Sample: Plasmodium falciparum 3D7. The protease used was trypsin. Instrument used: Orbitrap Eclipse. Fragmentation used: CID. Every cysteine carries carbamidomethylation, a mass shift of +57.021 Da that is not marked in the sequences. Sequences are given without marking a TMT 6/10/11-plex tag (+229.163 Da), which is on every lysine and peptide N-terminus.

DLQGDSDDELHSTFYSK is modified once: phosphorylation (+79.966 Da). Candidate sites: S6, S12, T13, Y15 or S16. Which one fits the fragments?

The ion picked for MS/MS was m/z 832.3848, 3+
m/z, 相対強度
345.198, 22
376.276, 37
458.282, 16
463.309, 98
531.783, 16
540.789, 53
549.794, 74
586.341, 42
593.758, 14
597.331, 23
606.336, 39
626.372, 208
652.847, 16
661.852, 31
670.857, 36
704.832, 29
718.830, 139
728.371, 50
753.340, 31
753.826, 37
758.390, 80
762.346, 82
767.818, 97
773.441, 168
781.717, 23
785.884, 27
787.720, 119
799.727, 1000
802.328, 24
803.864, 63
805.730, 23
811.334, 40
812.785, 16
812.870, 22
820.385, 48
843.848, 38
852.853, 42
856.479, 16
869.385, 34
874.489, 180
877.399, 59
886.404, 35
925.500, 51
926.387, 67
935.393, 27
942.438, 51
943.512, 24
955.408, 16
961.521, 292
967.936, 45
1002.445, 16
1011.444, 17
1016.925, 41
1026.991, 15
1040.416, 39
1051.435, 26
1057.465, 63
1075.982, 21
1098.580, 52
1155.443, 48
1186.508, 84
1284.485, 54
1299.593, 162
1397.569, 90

Site: S6. Peptide: DLQGDS[+79.9663]DDELHSTFYSK. The modification must be on S6, not on S12, to fit b11^2 at 767.818, y6 at 961.521 and b10 at 1397.569. On the basis of b11^2 at 767.818, y5 at 874.489 and y6 at 961.521, the site that fits is S6, not T13. The ions y3 at 626.372, y5 at 874.489 and y6 at 961.521 fit S6 and not Y15.

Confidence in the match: confident, 99%
Peaks accounted for:
mz,ion
345.20,b1
376.28,y1
458.28,b2
463.31,y2
540.79,y7-18^2
549.79,y7^2
586.34,b3
597.33,y8-18^2
606.34,y8^2
626.37,y3
661.85,y9-18^2
670.86,y9^2
718.83,b11-98^2
728.37,y10^2
758.39,b5
762.35,b12-98^2
767.82,b11^2
773.44,y4
785.88,y11^2
799.73,precursor-98^3
802.33,b12-18^2
811.33,b12^2
812.87,b13-98^2
852.85,b13-18^2
856.48,y5-18
869.39,y12^2
874.49,y5
886.40,b14-98^2
926.39,b14-18^2
935.39,b14^2
942.44,b7-98
943.51,y6-18
955.41,y14^2
961.52,y6
967.94,b15-98^2
1011.44,b16-98^2
1016.93,b15^2
1026.99,y16-98^2
1040.42,b7
1051.44,b16-18^2
1057.47,b8-98
1075.98,y16^2
1098.58,y7
1155.44,b8
1186.51,b9-98
1284.49,b9
1299.59,b10-98
1397.57,b10